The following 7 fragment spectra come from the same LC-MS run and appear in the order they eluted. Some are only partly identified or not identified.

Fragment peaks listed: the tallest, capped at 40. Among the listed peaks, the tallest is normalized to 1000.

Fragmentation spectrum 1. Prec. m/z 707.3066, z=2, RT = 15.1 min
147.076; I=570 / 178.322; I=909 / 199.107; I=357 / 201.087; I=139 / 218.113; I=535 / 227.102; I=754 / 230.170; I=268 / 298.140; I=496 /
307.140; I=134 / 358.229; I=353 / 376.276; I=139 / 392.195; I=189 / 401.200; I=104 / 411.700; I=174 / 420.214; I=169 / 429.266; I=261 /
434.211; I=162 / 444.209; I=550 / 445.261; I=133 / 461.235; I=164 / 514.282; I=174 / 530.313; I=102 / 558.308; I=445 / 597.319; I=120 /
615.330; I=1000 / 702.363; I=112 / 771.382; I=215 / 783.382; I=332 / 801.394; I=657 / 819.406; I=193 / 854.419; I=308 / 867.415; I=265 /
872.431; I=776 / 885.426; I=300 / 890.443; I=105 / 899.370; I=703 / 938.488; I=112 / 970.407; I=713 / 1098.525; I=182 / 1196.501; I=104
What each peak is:
147.08: y1
199.11: int PE-CO
201.09: y2-NH3
218.11: y2
227.10: int PE
230.17: tag ion
298.14: int APE
358.23: b1
444.21: y4
445.26: b2
514.28: b3-H3PO4
615.33: b4-H3PO4
801.39: b6-H3PO4
872.43: b7-H3PO4
899.37: b6
970.41: b7
1098.53: b9-H3PO4
1196.50: b9
Suggested sequence: [+229.1629]-QSS[+79.9663]TADAPEAQ
Probability correct: 85%
Close rivals: [+229.1629]-QSST[+79.9663]ADAPEAQ (confidence 10%)
Elemental formula: C51[13C]4H90N14[15N]O26P
Explained intensity: 63%
Cleavage: one end was not made by the enzyme

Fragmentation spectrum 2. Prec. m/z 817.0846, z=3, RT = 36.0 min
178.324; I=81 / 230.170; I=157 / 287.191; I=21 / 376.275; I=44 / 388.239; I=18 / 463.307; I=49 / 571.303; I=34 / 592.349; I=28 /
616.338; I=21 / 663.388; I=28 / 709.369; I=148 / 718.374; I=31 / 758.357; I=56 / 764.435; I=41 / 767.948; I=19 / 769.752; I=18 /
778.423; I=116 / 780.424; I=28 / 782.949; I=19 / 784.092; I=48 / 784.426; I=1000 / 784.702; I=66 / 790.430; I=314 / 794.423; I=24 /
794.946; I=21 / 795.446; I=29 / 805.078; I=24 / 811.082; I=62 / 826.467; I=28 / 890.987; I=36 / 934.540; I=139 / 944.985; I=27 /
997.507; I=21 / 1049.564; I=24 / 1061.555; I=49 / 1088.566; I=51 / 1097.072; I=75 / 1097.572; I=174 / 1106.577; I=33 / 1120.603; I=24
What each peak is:
230.17: tag ion
287.19: b1
376.28: y1
388.24: b2
463.31: y2
571.30: b5-H2O
592.35: y3
616.34: b9-H3PO4++
663.39: y4
709.37: b11-H3PO4++
758.36: b11++
764.44: y5
782.95: y11++
784.43: p-H3PO4+++
794.42: b13-H3PO4++
811.08: p-H2O+++
934.54: y7
944.99: b16-H3PO4++
1049.56: y8
1120.60: y9
Suggested sequence: [+229.1629]-GTGGSES[+79.9663]SK[+229.1629]AN[+0.9840]GLTAESK[+229.1629]
Probability correct: 90%
Elemental formula: C90[13C]12H173N23[15N]3O40P
Explained intensity: 61%

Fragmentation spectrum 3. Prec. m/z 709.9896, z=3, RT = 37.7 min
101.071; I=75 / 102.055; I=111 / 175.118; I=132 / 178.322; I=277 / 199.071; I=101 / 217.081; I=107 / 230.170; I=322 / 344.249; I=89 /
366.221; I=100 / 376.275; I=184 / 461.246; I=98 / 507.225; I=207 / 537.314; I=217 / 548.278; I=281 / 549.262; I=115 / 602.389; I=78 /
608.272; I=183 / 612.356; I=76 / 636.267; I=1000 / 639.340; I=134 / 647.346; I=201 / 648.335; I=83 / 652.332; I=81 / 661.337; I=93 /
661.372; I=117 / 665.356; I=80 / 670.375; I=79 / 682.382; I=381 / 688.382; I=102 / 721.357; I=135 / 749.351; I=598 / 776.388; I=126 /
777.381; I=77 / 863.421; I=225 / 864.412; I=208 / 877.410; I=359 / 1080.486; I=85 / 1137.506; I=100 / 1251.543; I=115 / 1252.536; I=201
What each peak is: none made
Suggested sequence: none found

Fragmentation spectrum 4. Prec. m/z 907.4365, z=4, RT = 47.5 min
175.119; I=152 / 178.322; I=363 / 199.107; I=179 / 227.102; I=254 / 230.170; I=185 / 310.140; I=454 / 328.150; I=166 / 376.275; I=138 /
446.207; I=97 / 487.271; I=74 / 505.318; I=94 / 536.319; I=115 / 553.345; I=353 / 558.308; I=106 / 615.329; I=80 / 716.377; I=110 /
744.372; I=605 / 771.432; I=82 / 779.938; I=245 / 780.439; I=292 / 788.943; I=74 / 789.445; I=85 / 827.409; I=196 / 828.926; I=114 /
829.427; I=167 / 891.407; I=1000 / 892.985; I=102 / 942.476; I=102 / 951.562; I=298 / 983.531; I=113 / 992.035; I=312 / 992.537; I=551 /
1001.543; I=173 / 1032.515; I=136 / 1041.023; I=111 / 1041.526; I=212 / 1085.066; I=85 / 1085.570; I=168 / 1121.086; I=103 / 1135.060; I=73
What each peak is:
175.12: y1
199.11: int PT
227.10: int PE
230.17: tag ion
310.14: int PET-H2O
328.15: int PET
487.27: b2
536.32: y5-NH3
553.35: y5
558.31: b3
615.33: b4
716.38: a5
744.37: b5
779.94: y15-H3PO4++
780.44: y15-H3PO4++ M+1
827.41: b6-CH4SO
828.93: y15++
829.43: y15++ M+1
891.41: b6
892.99: y17-H3PO4++
951.56: y9
992.04: y19-H3PO4++
992.54: y19-H3PO4++ M+1
1032.52: y19-NH3++
1041.02: y19++
1041.53: y19++ M+1
1085.07: y21-H3PO4++
1085.57: y21-H3PO4++ M+1
Suggested sequence: [+229.1629]-EQAGQ[+0.9840]M[+15.9949]PETAAGEPTPEPPRTS[+79.9663]SPTSLPPLAR
Probability correct: 90%
Elemental formula: C148[13C]4H246N40[15N]O57PS
Explained intensity: 82%

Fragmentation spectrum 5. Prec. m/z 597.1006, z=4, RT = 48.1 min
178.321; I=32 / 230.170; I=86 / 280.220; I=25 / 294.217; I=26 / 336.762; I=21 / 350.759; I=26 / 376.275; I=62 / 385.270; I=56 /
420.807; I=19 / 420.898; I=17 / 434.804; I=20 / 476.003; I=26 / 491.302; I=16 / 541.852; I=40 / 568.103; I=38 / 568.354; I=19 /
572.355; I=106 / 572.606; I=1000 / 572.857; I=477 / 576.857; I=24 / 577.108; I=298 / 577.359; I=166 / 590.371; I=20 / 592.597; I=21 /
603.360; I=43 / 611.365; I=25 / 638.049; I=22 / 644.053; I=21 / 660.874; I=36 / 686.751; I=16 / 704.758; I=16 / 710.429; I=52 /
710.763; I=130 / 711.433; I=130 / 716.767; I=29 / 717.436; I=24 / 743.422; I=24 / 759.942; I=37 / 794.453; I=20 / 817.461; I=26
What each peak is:
230.17: tag ion
294.22: b1++
350.76: b2++
376.28: y1
385.27: b3-H3PO4++
434.80: b4-H3PO4++
491.30: y2
541.85: b6-H3PO4++
572.36: y3-H2O
572.61: p-H3PO4++++
572.86: p-H3PO4++++ M+1
590.37: y3
592.60: p-H2O++++
603.36: y6++
660.87: y7++
759.94: y9++
794.45: y10-H3PO4++
Suggested sequence: [+229.1629]-K[+229.1629]LS[+79.9663]VVDQ[+0.9840]EK[+229.1629]VDK[+229.1629]
Probability correct: 90%
Elemental formula: C92[13C]16H186N19[15N]4O33P
Explained intensity: 64%

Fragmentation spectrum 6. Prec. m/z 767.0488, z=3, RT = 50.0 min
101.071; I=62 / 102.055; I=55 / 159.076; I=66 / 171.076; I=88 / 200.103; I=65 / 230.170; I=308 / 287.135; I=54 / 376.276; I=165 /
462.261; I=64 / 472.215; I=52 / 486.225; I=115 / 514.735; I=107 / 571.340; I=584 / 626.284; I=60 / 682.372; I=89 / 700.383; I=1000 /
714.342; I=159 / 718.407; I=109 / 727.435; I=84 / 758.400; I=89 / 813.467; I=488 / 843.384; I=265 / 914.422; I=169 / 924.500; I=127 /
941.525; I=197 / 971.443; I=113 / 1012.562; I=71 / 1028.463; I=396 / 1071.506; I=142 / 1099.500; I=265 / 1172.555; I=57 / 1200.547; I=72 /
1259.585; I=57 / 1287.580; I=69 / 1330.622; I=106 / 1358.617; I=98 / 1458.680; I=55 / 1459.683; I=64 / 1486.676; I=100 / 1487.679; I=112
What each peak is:
102.06: imm E
230.17: tag ion
486.23: y8++
914.42: y7
971.44: y8
1487.68: y14
Suggested sequence: [+229.1629]-EALPGLSSSGTPGNPALY[+79.9663]TR selected as M+2
Probability correct: 35%
Close rivals: anything else (confidence 65%)

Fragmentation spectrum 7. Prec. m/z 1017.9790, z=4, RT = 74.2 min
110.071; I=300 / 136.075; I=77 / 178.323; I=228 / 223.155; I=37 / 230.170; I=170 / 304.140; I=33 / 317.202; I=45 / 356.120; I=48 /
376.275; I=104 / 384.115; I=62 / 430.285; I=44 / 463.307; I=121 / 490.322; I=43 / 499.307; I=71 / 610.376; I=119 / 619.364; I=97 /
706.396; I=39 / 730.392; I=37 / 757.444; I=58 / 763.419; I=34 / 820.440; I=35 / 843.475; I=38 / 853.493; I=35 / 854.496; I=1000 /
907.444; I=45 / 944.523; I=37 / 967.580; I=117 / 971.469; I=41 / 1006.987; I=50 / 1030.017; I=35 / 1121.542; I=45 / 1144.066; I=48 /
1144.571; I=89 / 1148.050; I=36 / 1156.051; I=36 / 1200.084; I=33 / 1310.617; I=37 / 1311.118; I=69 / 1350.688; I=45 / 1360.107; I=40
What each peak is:
110.07: imm H
136.08: imm Y
223.16: y2-H2O++
230.17: tag ion
317.20: b1
376.28: y1
384.12: int PC[+45.9877]H
430.29: b2
463.31: y2
499.31: b3-H3PO4
610.38: y3
730.39: b6-H3PO4
757.44: y4
843.48: b7-H3PO4
854.50: y5
907.44: b16-H3PO4++
944.52: b8-H3PO4
967.58: y6
971.47: b17-H3PO4++
1006.99: b18-H3PO4++
1121.54: b21-H3PO4++
1310.62: b24-H3PO4++
1311.12: b24-H3PO4++ M+1
1350.69: y9
Suggested sequence: [+229.1629]-SLS[+79.9663]SGSLTTGSTEQEHQASAASYQPC[+45.9877]HLPFFSK[+229.1629] selected as M+1
Probability correct: 60%
Close rivals: [+229.1629]-SLSS[+79.9663]GSLTTGSTEQEHQASAASYQPC[+45.9877]HLPFFSK[+229.1629] selected as M+1 (confidence 15%); [+229.1629]-SLSSGS[+79.9663]LTTGSTEQEHQASAASYQPC[+45.9877]HLPFFSK[+229.1629] selected as M+1 (confidence 10%); anything else (confidence 15%)

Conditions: This sample is of Mus musculus origin. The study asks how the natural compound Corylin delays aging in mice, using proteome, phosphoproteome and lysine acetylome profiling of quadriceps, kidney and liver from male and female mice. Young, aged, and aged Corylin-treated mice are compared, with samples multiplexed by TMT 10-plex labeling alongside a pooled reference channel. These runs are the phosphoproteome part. Conditions of this sample: strain: C57BL/6J; material: quadriceps muscle; extract: TiO2 phosphopeptide enrichment (acetyl-lysine flow-through); sex: female; mixed groups: young, aged, aged + Corylin, pooled reference. The digesting enzyme was trypsin. Analysis was carried out on Orbitrap Fusion Lumos.